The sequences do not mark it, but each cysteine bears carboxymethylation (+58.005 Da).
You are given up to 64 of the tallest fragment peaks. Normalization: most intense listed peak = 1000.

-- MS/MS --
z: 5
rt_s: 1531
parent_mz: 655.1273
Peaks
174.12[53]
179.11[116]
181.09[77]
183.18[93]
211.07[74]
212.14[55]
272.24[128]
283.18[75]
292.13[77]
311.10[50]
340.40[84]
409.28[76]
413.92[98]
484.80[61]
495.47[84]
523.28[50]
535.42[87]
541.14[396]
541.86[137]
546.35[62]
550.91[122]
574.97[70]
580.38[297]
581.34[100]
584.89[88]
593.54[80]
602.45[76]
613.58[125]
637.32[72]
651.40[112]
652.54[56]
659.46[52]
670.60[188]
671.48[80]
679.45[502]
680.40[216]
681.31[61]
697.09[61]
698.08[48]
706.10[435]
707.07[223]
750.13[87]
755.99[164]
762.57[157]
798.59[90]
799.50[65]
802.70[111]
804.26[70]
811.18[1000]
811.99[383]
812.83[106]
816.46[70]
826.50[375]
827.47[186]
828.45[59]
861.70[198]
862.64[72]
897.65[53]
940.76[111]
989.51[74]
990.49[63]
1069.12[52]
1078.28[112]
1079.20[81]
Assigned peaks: 272.24: y2, 409.28: y3, 546.35: y4, 659.46: y5, 484.80: y8++, 584.89: y10++, 613.58: y11++, 670.60: y12++, 706.10: y13++, 762.57: y14++, 811.18: y15++, 541.14: y15+++, 861.70: y16++, 940.76: y18++, 1078.28: y20++, 523.28: b5, 580.38: b6, 679.45: b7, 340.40: b7++, 413.92: b8++, 989.51: b9, 495.47: b9++, 1069.12: y20-H2O++, 798.59: a8, 826.50: b8 or b15++, 581.34: b6 M+1, 680.40: b7 M+1
Assignment: RTPPAGVFYQGW(diox)SATPIANGSLGHDIHHPR
Estimated confidence: probable, 85%
Next best: none found
Mods: dioxidation on W12 | Molecular formula: C146H215N45O42 | Calculated monoisotopic mass: 3270.6071 Da | Intensity explained: 60% | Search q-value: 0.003 | Order not shown by the fragments: R1-A5, G11-W12, S13-A14, S21-L22, G23-D25, P29-R30

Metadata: The protease used was trypsin. MS/MS on Orbitrap Fusion Lumos, fragmentation by HCD. Fragment tolerance: 0.5 m/z.